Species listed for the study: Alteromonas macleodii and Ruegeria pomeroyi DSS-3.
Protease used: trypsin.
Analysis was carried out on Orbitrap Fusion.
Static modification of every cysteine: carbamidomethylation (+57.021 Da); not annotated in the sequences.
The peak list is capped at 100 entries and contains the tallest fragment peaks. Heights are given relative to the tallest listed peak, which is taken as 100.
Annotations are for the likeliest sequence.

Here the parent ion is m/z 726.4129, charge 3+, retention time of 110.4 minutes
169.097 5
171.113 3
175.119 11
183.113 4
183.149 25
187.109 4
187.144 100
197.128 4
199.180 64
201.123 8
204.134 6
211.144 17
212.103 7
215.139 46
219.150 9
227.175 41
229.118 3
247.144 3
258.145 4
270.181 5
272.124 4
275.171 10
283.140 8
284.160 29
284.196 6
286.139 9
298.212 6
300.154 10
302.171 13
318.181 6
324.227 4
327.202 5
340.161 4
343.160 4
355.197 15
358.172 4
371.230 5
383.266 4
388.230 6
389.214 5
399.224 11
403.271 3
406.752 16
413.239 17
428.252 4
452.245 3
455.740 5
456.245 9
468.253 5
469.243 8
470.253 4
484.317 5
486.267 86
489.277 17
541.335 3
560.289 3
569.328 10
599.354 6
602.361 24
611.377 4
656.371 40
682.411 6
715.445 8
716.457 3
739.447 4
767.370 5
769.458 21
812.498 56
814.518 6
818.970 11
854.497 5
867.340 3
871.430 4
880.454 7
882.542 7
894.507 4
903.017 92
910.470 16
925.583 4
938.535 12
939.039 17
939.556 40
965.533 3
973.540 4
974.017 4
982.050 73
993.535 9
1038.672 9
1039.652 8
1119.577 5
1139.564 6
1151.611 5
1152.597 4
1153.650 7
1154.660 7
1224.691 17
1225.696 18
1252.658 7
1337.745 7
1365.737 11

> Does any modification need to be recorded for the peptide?
No, there is none to report.

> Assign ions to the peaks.
- internal-AP, 169.097
- y1, 175.119
- internal-LS-H2O, 183.113
- internal-LP-CO, 183.149
- a2, 187.144
- b2-H2O, 197.128
- internal-LL-CO, 199.180
- internal-LS, 201.123
- internal-LP, 211.144
- b2, 215.139
- internal-LL, 227.175
- b3-H2O, 284.160
- b3, 302.171
- internal-LLP, 324.227
- b4-H2O, 355.197
- y4, 388.230
- y8++, 406.752
- b5-H2O, 452.245
- y5, 489.277
- y6, 602.361
- y7, 715.445
- y8, 812.498
- y15++, 818.970
- y16++, 854.497
- y17-NH3++, 894.507
- y17++, 903.017
- y9, 925.583
- y18++, 938.535
- y18++ 13C, 939.039
- y19-NH3++, 973.540
- y19++, 982.050
- y10, 1038.672
- b11, 1139.564
- b12, 1252.658
- a13, 1337.745
- b13, 1365.737

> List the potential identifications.
TLSAPAPSREELLPILTAAAR [near certain]